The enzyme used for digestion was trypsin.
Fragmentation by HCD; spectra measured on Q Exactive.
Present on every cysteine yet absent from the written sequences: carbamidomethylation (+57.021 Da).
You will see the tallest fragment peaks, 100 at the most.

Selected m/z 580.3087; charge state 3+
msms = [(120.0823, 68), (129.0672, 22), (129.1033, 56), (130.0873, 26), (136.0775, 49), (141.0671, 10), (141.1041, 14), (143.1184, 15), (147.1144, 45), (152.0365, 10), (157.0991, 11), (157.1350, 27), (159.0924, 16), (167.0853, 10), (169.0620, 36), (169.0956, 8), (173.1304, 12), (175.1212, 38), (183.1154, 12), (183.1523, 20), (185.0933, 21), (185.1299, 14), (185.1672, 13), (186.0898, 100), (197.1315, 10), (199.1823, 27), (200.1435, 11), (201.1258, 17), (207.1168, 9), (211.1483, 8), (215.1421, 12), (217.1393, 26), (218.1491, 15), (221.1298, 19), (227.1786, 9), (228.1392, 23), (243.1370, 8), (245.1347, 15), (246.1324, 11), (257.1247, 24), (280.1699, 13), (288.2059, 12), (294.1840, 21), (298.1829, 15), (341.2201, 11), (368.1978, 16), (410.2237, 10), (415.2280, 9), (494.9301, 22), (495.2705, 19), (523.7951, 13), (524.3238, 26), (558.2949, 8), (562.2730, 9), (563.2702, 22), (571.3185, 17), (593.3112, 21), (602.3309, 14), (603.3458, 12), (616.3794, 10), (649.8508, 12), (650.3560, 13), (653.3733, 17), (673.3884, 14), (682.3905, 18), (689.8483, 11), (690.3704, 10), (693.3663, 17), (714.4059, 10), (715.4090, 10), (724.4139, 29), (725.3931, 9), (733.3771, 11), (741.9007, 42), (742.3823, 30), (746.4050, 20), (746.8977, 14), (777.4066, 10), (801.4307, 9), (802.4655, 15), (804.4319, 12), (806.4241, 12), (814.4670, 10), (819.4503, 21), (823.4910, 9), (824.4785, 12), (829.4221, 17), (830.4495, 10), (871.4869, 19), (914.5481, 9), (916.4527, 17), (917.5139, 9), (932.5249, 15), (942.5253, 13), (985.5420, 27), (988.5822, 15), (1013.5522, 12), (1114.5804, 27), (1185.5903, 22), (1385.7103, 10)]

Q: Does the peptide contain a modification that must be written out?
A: None to report.

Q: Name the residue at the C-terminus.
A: Arginine (R).

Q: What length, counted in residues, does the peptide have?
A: 16 residues.

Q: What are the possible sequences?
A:
1) GQAPSLAENFAEHVLR | 0.99

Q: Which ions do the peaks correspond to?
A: 120.08 imm. F; 169.06 b2-NH3; 175.12 y1; 186.09 b2; 257.12 b3; 288.21 y2; 494.93 y13^3; 524.32 y4; 593.31 y10^2; 649.85 y11^2; 650.36 y11^2+i; 653.37 y5; 693.37 y12^2; 724.41 y6; 733.38 y13-NH3^2; 741.90 y13^2; 777.41 y14^2; 871.49 y7; 985.54 y8; 1114.58 y9; 1185.59 y10; 1385.71 y12